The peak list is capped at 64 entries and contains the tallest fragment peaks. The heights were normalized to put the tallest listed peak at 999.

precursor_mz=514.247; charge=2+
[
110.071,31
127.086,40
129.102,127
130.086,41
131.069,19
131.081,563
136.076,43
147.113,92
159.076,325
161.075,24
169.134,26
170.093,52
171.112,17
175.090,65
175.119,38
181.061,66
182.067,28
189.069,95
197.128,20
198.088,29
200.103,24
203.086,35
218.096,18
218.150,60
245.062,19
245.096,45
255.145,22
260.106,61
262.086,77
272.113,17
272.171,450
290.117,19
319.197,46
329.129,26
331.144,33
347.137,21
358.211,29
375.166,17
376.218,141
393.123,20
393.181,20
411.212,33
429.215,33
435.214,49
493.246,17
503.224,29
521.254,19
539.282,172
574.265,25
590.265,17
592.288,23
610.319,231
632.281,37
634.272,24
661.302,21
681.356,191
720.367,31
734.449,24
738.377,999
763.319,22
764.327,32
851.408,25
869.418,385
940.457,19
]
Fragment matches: y1-H2O (129.102) | y1-NH3 (130.086) | a2 (131.081) | Imm-Y (136.076) | y1 (147.113) | b2 (159.076) | MG-CO internal (161.075) | AM-CO internal (175.090) | MG internal (189.069) | GAA internal (200.103) | AM internal (203.086) | y2 (218.150) | AMG internal (260.106) | b3 (290.117) | y3 (319.197) | b4-H2O (329.129) | AMGA internal (331.144) | b4 (347.137) | y4-H2O (358.211) | y4 (376.218) | y9++ (435.214) | y5 (539.282) | y6 (610.319) | y7 (681.356) | y8-H2O (720.367) | y8 (738.377) | y9-H2O (851.408) | y9 (869.418) | y10 (940.457)
Proposed sequence: SAMGAAYGTAK
Probability correct: 0.99
Close rivals: none found
Molecular formula: C43H70N12O15S; Explained intensity: 74%; Bonds covered: 10 of 10; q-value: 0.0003; Peptide ends: one end was not made by the enzyme

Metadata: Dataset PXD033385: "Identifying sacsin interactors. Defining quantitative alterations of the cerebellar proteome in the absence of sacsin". Organisms in this study: Homo sapiens and Mus musculus. Sample conditions: strain: C57BL/6; material: cerebellum; genotype: Sacs knockout; extract: whole tissue lysate (8 M urea); method: Orbitrap Exploris 480. Digestion was done with trypsin. Fragmentation was done with HCD.